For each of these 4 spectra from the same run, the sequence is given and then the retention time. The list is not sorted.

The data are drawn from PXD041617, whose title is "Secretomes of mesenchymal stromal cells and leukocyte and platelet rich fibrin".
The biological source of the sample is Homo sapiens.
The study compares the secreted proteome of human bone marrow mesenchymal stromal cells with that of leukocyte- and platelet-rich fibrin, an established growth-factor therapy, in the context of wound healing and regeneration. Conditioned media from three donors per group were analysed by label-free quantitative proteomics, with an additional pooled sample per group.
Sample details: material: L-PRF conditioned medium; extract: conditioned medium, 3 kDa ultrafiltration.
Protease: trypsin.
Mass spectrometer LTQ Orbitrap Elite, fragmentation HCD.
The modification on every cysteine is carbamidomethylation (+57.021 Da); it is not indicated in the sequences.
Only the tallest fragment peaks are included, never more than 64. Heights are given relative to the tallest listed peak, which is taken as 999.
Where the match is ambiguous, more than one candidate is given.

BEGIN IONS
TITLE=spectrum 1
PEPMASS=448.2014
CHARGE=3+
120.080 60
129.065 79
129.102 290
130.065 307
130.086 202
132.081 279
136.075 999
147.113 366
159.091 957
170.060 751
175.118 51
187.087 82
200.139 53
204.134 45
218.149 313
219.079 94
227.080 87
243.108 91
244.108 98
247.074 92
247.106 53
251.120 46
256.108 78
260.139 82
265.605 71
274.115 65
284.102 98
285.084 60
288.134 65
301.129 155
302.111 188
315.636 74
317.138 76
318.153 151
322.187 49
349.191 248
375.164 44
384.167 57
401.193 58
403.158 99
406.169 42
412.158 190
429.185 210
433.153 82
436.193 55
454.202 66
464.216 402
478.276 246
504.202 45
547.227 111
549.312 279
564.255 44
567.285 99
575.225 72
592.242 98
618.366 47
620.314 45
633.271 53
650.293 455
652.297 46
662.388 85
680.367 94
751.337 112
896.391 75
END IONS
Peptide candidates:
#1 WGGQYTWDMAK - 99%
Assignments: y1-H2O (129.10); y1-NH3 (130.09); imm(Y) (136.08); y1 (147.11); imm(W) (159.09); y2-H2O (200.14); y2 (218.15); internal DM-CO (219.08); internal GGQ (243.11); b2 (244.11); internal DM (247.07); internal TW-CO (260.14); internal TW (288.13); b3 (301.13); internal WD (302.11); y5-NH3++ (317.14); y3 (349.19); a4 (401.19); internal TWD (403.16); internal GGQY (406.17); b4-NH3 (412.16); b4 (429.19); internal WDM (433.15); y4 (464.22); a5 (564.26); b5-NH3 (575.23); b5 (592.24); y5-NH3 (633.27); y5 (650.29); y6 (751.34); y7-H2O (896.39)
tR = 79.1 min

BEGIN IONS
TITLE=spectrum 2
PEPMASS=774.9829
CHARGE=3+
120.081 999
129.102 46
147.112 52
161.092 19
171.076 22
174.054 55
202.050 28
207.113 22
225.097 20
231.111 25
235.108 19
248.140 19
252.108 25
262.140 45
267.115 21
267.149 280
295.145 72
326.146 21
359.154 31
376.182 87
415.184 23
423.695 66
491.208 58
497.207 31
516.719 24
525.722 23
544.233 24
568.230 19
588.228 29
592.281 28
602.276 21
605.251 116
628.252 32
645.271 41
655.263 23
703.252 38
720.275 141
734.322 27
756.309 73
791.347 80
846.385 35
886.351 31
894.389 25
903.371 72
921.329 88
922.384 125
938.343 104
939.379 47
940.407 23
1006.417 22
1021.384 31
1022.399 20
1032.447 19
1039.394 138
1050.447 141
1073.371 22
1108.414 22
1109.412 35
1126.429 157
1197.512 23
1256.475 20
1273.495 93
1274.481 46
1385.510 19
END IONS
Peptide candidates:
#1 FFTSHNGMQFSTW(+31.99)DNDNDK - 90%
Assignments: imm(F) (120.08); y1-H2O (129.10); y1 (147.11); internal FS-CO (207.11); internal SH (225.10); internal FS (235.11); internal HN (252.11); y2 (262.14); a2 (267.15); b2 (295.15); internal TSH (326.15); y3-NH3 (359.15); y3 (376.18); y4 (491.21); b9-H2O++ (516.72); b9++ (525.72); y5-NH3 (588.23); b5-H2O (602.28); y5 (605.25); y10-H2O++ (628.25); y6-NH3 (703.25); y6 (720.28); b6 (734.32); b7 (791.35); a8 (894.39); y7-NH3 (921.33); b8 (922.38); y7 (938.34); y8-H2O (1021.38); b17-H2O++ (1022.40); b9-H2O (1032.45); y8 (1039.39); b9 (1050.45); y9-H2O (1108.41); y9-NH3 (1109.41); y9 (1126.43); b10 (1197.51); y10-NH3 (1256.48); y10 (1273.50)
tR = 69.5 min

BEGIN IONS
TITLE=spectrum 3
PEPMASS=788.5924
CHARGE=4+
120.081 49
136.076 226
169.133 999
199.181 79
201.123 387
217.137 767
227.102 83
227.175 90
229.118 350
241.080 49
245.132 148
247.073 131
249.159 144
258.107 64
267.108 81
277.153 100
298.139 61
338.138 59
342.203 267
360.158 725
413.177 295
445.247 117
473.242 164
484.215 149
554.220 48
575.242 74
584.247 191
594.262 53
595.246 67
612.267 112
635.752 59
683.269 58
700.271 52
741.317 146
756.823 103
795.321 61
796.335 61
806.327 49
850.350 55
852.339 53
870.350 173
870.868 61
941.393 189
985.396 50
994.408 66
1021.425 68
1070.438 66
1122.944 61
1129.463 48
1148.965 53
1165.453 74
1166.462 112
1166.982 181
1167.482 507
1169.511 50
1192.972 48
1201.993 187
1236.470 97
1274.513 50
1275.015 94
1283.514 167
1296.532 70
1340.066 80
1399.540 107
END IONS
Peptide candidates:
#1 LMDILYASEEHEGHTEEPEAEEQAHEQ - 99%
Assignments: imm(Y) (136.08); internal IL-CO (199.18); internal DI-CO (201.12); a2 (217.14); internal EP (227.10); internal IL (227.18); internal DI (229.12); b2 (245.13); internal MD (247.07); internal LY-CO (249.16); y2-H2O (258.11); internal EH (267.11); internal LY (277.15); internal PEA (298.14); internal DIL (342.20); b3 (360.16); y3 (413.18); a4 (445.25); b4 (473.24); y4 (484.22); y10-H2O++ (575.24); y10++ (584.25); y5-H2O (594.26); y5-NH3 (595.25); y5 (612.27); y6 (741.32); y7-H2O (852.34); y7 (870.35); y8 (941.39); y17-NH3++ (985.40); y9 (1070.44); y19++ (1122.94); y20++ (1166.46); y10 (1167.48); y21-H2O++ (1192.97); y21++ (1201.99); y22-H2O++ (1274.51); y22-H2O++ 13C (1275.02); y22++ (1283.51); y11 (1296.53); y23++ (1340.07)
tR = 64.7 min

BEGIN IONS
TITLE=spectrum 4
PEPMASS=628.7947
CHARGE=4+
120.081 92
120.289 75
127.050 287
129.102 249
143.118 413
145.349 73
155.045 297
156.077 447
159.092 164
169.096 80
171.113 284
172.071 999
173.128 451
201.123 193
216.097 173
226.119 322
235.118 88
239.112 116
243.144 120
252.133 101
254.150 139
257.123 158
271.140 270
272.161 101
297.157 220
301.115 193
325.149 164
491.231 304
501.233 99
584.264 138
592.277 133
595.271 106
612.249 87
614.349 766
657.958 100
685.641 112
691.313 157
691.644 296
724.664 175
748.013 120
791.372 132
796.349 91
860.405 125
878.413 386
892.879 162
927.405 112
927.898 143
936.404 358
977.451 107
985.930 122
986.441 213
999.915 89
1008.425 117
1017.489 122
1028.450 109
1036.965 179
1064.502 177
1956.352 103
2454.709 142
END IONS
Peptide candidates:
#1 GNVAVTVSGHTCQHWSAQTPHTH - 99%
Assignments: internal VA-CO (143.12); b2-NH3 (155.05); y1 (156.08); imm(W) (159.09); internal VA (171.11); b2 (172.07); internal VT-CO (173.13); internal VT (201.12); internal PH (235.12); y2-H2O (239.11); a3 (243.14); internal AVT-H2O (254.15); y2 (257.12); b3 (271.14); internal AVT (272.16); b4-NH3 (325.15); y4 (491.23); y5 (592.28); y18+++ (691.31); y18+++ 13C (691.64); y20+++ (748.01); y7 (791.37); y8-H2O (860.41); y8 (878.41); y15++ (892.88); y16-H2O++ (927.41); y16-NH3++ (927.90); y16++ (936.40); y17++ (985.93); y9 (1064.50)
tR = 29.2 min